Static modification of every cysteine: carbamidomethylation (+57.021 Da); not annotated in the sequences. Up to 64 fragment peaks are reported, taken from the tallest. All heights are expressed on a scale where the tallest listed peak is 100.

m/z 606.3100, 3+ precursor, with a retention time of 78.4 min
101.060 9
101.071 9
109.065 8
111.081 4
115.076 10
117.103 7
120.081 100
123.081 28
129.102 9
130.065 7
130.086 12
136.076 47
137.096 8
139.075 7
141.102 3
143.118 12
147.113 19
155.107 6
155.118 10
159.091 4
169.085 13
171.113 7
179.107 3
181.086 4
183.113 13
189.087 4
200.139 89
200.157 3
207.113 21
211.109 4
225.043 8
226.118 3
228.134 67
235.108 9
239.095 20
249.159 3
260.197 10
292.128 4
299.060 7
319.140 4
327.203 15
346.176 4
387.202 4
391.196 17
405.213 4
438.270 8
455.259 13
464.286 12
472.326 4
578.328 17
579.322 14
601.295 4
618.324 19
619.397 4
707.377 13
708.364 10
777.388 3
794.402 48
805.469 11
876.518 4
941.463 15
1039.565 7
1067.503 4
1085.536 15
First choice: NIVQYLGSFSENGFIK via the M+1 peak (0.90)
Calculated mass: 1814.9203 Da
Intensity explained: 70%
Cleavages seen: 12 of 15
Protein: Mitogen-activated protein kinase kinase kinase 5 (MAP3K5, Q99683)
Location: 736-751
Protein's organism: Homo sapiens
Measured neutral mass: 1815.908 Da (M+1 peak)
Ion assignments: 101.071 immonium Q, 120.081 immonium F, 129.102 y1-H2O, 130.086 y1-NH3, 136.076 immonium Y, 143.118 int LG-CO, 147.113 y1, 171.113 int LG, 200.139 a2, 207.113 int SF-CO, 211.109 b2-NH3, 228.134 b2, 235.108 int SF, 260.197 y2, 292.128 int QY, 319.140 int NGF, 327.203 b3, 391.196 int VQY, 405.213 int QYL, 455.259 b4, 464.286 y4, 578.328 y5, 601.295 b5-NH3, 618.324 b5, 707.377 y6, 794.402 y7, 941.463 y8, 1067.503 y10-H2O, 1085.536 y10

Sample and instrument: Derived from Homo sapiens. Sample conditions: tag: FLAG. The proteins were cleaved with trypsin. Fragmentation mode: HCD.